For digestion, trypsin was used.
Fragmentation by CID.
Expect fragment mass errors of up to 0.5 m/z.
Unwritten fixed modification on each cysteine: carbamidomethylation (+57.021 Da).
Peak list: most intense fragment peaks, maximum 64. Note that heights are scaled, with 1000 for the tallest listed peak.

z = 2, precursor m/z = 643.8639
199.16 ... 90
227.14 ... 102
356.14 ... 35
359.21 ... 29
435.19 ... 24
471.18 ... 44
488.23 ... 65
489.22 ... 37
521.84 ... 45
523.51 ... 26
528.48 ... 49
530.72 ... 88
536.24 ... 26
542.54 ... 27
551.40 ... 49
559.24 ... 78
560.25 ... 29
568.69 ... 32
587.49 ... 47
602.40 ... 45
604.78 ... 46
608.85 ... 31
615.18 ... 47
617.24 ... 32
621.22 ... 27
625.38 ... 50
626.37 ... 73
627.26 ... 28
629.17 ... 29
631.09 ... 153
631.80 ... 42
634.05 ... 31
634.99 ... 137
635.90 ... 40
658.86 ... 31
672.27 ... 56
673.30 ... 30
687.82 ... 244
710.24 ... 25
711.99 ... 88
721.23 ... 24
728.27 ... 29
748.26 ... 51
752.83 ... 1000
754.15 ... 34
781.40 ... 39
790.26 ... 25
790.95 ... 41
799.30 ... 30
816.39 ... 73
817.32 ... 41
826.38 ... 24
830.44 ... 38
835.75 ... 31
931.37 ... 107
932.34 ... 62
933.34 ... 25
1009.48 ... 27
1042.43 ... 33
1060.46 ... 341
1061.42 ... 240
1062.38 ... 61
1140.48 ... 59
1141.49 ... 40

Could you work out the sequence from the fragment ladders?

Precursor m/z 643.8639 at 2+ works out to 1285.713 Da neutral mass.

Starting from water plus a proton (19.018), the y series reads from the C-terminus:
y ion 359.21: +340.19 = residues not identified by this step
y ion 488.23: +129.02 = E
y ion 559.24: +71.01 = A
y ion 672.27: +113.03 = L/I
y ion 816.39: +144.12 = a gap (could be G + S, in either order)
y ion 931.37: +114.98 = D
y ion 1060.46: +129.09 = E
Intact peptide (MH+) less the final y ion: 226.26 = a gap (could be E + P, or L/I + L/I, in either order)

b series, read from the N-terminus, starting from a proton (1.007):
b2 227.14: +226.13 = a gap (could be E + P, or L/I + L/I, in either order)
b3 356.14: +129.00 = E
b ion 615.18: +259.04 = a gap (could be C(+57.02) + V, or K/Q + M, in either order)
b ion 728.27: +113.09 = L/I
b ion 799.30: +71.03 = A
b ion 1140.48: +341.18 = residues not identified by this step
What remains between the final b ion and the whole peptide (MH+, less water)? 128.23 = K/Q

From b 1140.48, y 359.21 and the neutral mass: 211.96 = a gap (could be D + P, or L/I + V, in either order)

So far the sequence reads <226.13>ED<144.12>LAE<211.96>(K/Q), with masses in place of the unread parts. L stands for leucine or isoleucine, which have the same mass.

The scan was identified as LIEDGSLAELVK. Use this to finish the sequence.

- LI: calculated 226.168, observed 226.13
- GS: calculated 144.053, observed 144.12
- LV: calculated 212.152, observed 211.96
Whole peptide: calculated 1285.713 Da, measured 1285.713.

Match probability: 0.99
Fragment matches: 359.21 (y3 +LVK); 488.23 (y4 +E); 559.24 (y5 +A); 672.27 (y6 +L); 816.39 (y8 +GS); 931.37 (y9 +D); 1060.46 (y10 +E); 530.72 (y10++); 227.14 (b2 +LI); 356.14 (b3 +E); 615.18 (b6 +DGS); 728.27 (b7 +L); 799.30 (b8 +A); 1140.48 (b11 +ELV); 1042.43 (y10-H2O); 710.24 (b7-H2O); 781.40 (b8-H2O); 199.16 (a2); 634.99 (precursor-H2O++); 560.25 (y5 13C); 673.30 (y6 13C); 817.32 (y8 13C); 932.34 (y9 13C); 1061.42 (y10 13C); 1141.49 (b11 13C)